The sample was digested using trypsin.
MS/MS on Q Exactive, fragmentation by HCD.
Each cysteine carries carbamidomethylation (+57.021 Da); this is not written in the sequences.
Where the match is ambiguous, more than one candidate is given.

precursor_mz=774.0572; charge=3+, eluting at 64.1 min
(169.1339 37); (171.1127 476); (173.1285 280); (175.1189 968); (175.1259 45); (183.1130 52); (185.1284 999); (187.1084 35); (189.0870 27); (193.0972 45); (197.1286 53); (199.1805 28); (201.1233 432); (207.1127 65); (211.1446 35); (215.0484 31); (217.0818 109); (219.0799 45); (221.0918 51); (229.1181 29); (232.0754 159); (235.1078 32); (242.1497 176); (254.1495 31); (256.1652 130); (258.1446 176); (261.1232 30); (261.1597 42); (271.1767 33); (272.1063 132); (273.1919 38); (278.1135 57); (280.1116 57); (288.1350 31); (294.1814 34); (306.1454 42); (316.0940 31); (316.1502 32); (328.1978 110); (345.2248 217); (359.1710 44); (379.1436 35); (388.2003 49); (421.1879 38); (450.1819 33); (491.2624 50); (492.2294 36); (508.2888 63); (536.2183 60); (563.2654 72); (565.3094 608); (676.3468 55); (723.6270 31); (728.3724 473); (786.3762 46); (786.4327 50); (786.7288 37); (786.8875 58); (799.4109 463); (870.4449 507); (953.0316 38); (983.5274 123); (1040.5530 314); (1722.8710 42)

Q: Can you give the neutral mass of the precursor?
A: Subtract 1.00728 from the m/z and multiply the result by 3: 2319.150 Da.

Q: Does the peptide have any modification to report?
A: No, none.

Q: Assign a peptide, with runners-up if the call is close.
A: LAACFLDSMASLGLAAYGYGIR - near certain, 99%

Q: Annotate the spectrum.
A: y1 at 175.1189 | y3 at 345.2248 | y4 at 508.2888 | y5 at 565.3094 | y6 at 728.3724 | y7 at 799.4109 | y8 at 870.4449 | y9 at 983.5274 | y10 at 1040.5530 | b2 at 185.1284 | b3 at 256.1652 | b5 at 563.2654 | b6 at 676.3468 | y2-NH3 at 271.1767 | y3-NH3 at 328.1978 | y4-NH3 at 491.2624 | internal LG at 171.1127 | internal SL-CO at 173.1285 | internal SL-H2O at 183.1130 | internal YG-CO at 193.0972 | internal SL at 201.1233 | internal AY-CO at 207.1127 | internal SM at 219.0799 | internal YG at 221.0918 | internal LD at 229.1181 | internal AC at 232.0754 | internal AY at 235.1078 | internal GLA at 242.1497 | internal SLG at 258.1446 | internal FL at 261.1597 | internal GYG at 278.1135 | internal AAY at 306.1454 | internal LDS at 316.1502 | internal ACF at 379.1436 | internal CFL at 421.1879 | internal AACF at 450.1819 | internal ACFL at 492.2294 | internal CFLD at 536.2183

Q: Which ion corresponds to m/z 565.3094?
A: m/z 565.3094 corresponds to y5, i.e. the last 5 residues (GYGIR), charge 1+.

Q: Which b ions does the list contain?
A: b2, b3, b5 and b6.